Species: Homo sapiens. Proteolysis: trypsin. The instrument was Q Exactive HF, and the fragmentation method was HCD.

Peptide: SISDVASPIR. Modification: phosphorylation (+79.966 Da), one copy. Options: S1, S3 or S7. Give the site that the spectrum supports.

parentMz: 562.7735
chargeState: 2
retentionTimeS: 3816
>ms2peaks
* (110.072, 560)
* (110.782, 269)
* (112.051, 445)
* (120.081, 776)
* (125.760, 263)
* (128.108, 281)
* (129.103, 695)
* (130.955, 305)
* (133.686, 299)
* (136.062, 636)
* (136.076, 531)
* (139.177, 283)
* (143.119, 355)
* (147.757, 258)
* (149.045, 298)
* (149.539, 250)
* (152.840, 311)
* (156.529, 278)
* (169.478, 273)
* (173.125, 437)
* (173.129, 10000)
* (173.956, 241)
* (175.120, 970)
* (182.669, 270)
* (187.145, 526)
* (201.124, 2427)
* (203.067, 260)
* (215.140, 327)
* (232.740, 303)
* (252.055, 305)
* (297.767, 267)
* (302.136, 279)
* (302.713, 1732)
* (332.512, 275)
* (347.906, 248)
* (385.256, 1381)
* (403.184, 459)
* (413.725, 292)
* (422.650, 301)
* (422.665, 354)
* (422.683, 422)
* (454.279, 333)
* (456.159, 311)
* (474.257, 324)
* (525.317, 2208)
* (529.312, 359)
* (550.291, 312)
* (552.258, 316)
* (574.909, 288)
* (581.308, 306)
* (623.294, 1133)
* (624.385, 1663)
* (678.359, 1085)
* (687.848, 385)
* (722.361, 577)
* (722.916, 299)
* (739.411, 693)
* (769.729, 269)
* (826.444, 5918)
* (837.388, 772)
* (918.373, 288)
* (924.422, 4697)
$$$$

SISDVAS(+79.97)PIR, with S7 as the site. Checked against y5 at 623.294, y6 at 722.361 and y7 at 837.388: S7 fits, no fit for S3. b2 at 201.124, y5 at 623.294 and y8 at 924.422 will fit S7 but will not fit S1.

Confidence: confident, 99%
Marked peaks: 173.129 (a2) | 826.444 (y8-H3PO4) | 924.422 (y8) | 201.124 (b2) | 525.317 (y5-H3PO4) | 624.385 (y6-H3PO4) | 385.256 (y3) | 623.294 (y5) | 175.120 (y1) | 837.388 (y7) | 739.411 (y7-H3PO4) | 722.361 (y6) | 403.184 (b4) | 454.279 (y4-H3PO4) | 552.258 (y4) | 413.725 (y8-H3PO4^2) | 302.136 (int SDV) | 203.067 (int SD)